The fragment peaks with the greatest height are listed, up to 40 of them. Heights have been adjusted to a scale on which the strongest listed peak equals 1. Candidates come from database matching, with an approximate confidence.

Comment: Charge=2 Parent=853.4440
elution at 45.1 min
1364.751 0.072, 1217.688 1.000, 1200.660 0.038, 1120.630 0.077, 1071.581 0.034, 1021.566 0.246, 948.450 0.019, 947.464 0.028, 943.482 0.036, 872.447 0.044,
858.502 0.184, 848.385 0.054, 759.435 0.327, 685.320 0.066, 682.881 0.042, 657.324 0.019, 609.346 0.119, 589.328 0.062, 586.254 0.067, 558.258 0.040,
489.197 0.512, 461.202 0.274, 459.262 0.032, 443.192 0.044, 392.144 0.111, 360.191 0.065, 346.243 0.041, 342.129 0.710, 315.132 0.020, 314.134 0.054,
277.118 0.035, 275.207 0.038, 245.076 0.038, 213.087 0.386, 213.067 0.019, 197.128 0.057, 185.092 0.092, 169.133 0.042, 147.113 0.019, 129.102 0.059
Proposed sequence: PDEFPVYVGINEAKK
Confidence: 99%
Not ruled out: nothing close
Modified residues: none; Theoretical neutral mass: 1704.8723 Da; Mass error: +0.7 ppm; Cleavages seen: 11 of 14; Protein match: Histone PARylation factor 1 (HPF1, Q9NWY4); Protein positions: 136-150; Species: Homo sapiens; Order not shown by the fragments: P1-D2, G9-I10, N11-E12
Fragment matches: 129.102 y1-H2O, 147.113 y1, 169.133 PV-CO internal, 185.092 a2, 197.128 PV internal, 213.087 b2, 245.076 DE internal, 275.207 y2, 277.118 EF internal, 314.134 a3, 315.132 NEA internal, 342.129 b3, 346.243 y3, 360.191 PVY internal, 392.144 DEF internal, 459.262 PVYV internal, 461.202 a4, 489.197 b4, 558.258 a5, 586.254 b5, 589.328 y5, 609.346 y11++, 657.324 a6, 682.881 y12++, 685.320 b6, 759.435 y7, 848.385 b7, 858.502 y8, 1021.566 y9, 1120.630 y10, 1200.660 y11-NH3, 1217.688 y11, 1364.751 y12

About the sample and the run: Sample source (organism): Homo sapiens. Which fragmentation method? HCD.